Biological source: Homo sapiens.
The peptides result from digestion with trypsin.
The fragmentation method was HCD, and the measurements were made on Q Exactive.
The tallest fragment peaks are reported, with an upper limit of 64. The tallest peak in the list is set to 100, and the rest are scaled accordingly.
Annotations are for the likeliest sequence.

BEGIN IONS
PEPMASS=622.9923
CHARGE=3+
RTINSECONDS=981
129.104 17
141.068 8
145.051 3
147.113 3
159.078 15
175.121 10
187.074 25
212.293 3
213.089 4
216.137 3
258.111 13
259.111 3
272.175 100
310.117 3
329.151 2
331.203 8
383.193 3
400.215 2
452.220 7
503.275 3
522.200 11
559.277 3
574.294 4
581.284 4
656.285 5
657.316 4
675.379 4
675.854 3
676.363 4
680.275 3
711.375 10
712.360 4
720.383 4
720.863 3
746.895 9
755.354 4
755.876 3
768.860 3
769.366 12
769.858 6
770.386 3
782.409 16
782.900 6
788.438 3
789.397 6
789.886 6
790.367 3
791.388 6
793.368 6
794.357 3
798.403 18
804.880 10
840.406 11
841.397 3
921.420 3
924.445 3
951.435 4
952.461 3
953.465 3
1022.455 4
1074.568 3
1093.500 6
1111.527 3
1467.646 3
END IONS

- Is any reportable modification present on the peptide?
  Nope.

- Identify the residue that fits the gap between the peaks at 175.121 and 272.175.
  Here the gap is 97.054, a match for proline (P) with its residue mass of 97.053.

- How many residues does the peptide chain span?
  The peptide has 18 residues.

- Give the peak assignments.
  175.121  y1
216.137  b2
272.175  y2
310.117  internal-DHG
503.275  b5
522.200  internal-PDHGD
581.284  y5
675.379  b7
712.360  b14²⁺
782.900  y15²⁺
789.397  b16-H2O²⁺
789.886  b16-NH3²⁺
793.368  y7
798.403  b16²⁺
951.435  y9
1074.568  b11

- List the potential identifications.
  KSSTVATLQGTPDHGDPR - 99%

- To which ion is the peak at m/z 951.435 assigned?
  The identity of the m/z 951.435 peak is y9: the last 9 residues (GTPDHGDPR), charge 1+.

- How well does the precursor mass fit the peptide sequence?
  The m/z calculates to 622.9817, so the error is +17.1 ppm.